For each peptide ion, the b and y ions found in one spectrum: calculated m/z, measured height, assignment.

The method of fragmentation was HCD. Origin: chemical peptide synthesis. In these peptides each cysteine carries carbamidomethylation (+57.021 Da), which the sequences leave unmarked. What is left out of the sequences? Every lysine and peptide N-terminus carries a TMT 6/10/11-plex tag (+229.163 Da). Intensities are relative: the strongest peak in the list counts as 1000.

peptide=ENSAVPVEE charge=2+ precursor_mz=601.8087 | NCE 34
730.393: 1000 "b5+"; 631.325: 780 "b4+"; 473.224: 330 "y4+"; 277.103: 120 "y2+"; 560.288: 120 "b3+"; 926.514: 80 "b7+"; 148.060: 60 "y1+"; 359.213: 40 "b1+"; 376.171: 30 "y3+"; 827.446: 30 "b6+"
1055.557: 20 "b8+"

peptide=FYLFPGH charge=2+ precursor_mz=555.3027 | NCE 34
156.077: 1000 "y1+"; 800.454: 820 "b4+"; 653.386: 800 "b3+"; 310.151: 720 "y3+"; 540.302: 350 "b2+"; 954.529: 270 "b6+"; 213.098: 170 "y2+"; 377.239: 130 "b1+"; 457.219: 40 "y4+"

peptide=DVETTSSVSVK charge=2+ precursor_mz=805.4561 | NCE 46
345.197: 1000 "b1+"; 573.308: 380 "b3+"; 376.276: 290 "y1+"; 444.266: 260 "b2+"; 674.356: 150 "b4+"; 562.376: 130 "y3+"; 475.344: 90 "y2+"; 775.404: 90 "b5+"; 862.436: 80 "b6+"; 949.468: 60 "b7+"
661.445: 30 "y4+"; 748.477: 20 "y5+"; 835.509: 20 "y6+"; 936.556: 10 "y7+"; 1048.536: 10 "b8+"

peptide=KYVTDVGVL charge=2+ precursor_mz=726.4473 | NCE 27
660.900: 1000 "b8++"; 611.366: 490 "b7++"; 533.321: 470 "b5++"; 582.855: 310 "b6++"; 475.807: 30 "b4++"; 231.170: 20 "y2+"; 1065.635: 20 "b5+"; 587.428: 10 "b1+"; 849.560: 10 "b3+"; 1164.703: 10 "b6+"
1221.724: 10 "b7+"

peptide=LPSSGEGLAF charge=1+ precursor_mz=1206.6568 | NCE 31
343.254: 1000 "b1+"; 864.410: 380 "y9+"; 970.541: 350 "b8+"; 857.457: 290 "b7+"; 800.435: 280 "b6+"; 1041.578: 240 "b9+"; 527.339: 160 "b3+"; 614.371: 160 "b4+"; 671.393: 80 "b5+"; 440.307: 70 "b2+"
680.325: 20 "y7+"; 237.123: 10 "y2+"; 593.293: 10 "y6+"

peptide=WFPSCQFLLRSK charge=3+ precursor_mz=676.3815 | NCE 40
416.250: 1000 "b1+"; 563.318: 940 "b2+"; 732.913: 850 "y10++"; 463.308: 630 "y2+"; 806.448: 490 "y11++"; 1464.819: 330 "y10+"; 376.276: 320 "y1+"; 747.403: 250 "b4+"; 1035.492: 200 "b6+"; 907.433: 140 "b5+"
684.387: 100 "y9++"; 1367.767: 90 "y9+"; 1182.560: 80 "b7+"; 619.409: 70 "y3+"; 845.577: 70 "y5+"; 992.645: 70 "y6+"; 640.871: 60 "y8++"; 1120.704: 50 "y7+"; 1280.735: 50 "y8+"; 1611.888: 50 "y11+"
496.826: 40 "y6++"; 560.856: 40 "y7++"; 310.208: 30 "y3++"; 366.750: 30 "y4++"; 423.292: 30 "y5++"; 782.918: 30 "b10++"; 1295.644: 30 "b8+"; 660.371: 20 "b3+"; 1408.729: 20 "b9+"; 826.434: 10 "b11++"

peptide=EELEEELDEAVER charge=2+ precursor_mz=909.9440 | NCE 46
175.119: 1000 "y1+"; 488.255: 830 "b2+"; 359.213: 620 "b1+"; 730.382: 510 "b4+"; 603.310: 450 "y5+"; 601.339: 400 "b3+"; 859.425: 390 "b5+"; 474.267: 300 "y4+"; 988.467: 270 "b6+"; 831.421: 160 "y7+"
304.162: 140 "y2+"; 960.463: 120 "y8+"; 1216.578: 90 "b8+"; 403.230: 70 "y3+"; 718.337: 40 "y6+"; 1101.551: 30 "b7+"; 1089.506: 20 "y9+"; 1331.633: 10 "y11+"; 1345.621: 10 "b9+"